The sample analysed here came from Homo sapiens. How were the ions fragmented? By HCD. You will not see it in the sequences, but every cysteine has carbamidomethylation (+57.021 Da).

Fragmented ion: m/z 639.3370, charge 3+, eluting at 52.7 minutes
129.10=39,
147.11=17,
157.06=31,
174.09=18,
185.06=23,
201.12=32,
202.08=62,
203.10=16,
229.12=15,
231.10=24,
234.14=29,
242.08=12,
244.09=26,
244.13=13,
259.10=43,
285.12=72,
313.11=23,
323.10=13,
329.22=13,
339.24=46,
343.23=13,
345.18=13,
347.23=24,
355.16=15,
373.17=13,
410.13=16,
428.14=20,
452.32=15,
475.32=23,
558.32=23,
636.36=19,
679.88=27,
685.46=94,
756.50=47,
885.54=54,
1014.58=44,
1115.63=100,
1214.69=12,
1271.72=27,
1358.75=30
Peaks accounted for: 1115.63 y10, 685.46 y6, 202.08 b2, 885.54 y8, 756.50 y7, 339.24 internal PLK, 1014.58 y9, 259.10 b3, 129.10 y1-H2O, 201.12 internal LS, 1358.75 y13, 234.14 y2, 679.88 y13 2+, 1271.72 y12, 244.09 internal GAD, 347.23 y3, 231.10 internal TE, 475.32 y4, 558.32 y10 2+, 185.06 b2-NH3, 313.11 b4-NH3, 428.14 b5-NH3, 636.36 y12 2+, 174.09 a2, 147.11 y1, 203.10 internal TE-CO, 452.32 internal PLKL, 229.12 internal DL, 343.23 y6 2+, 373.17 internal DLSG, 244.13 internal SGV, 329.22 y3-H2O, 345.18 internal SGVT, 242.08 b3-NH3, 1214.69 y11
Proposed peptide: SNGADLSGVTEEAPLKLSK
How sure: very strong, 99%
Modified residues: none; Chemical formula: C81H138N22O31; Precursor error: -0.3 ppm; Explained intensity: 88%; Backbone bonds with an ion: 14 of 18; Protein match: Alpha-1-antitrypsin (SERPINA1, P01009); Position in protein: 337-355; Order taken from the database: S1-N2, A4-L6, P14-L15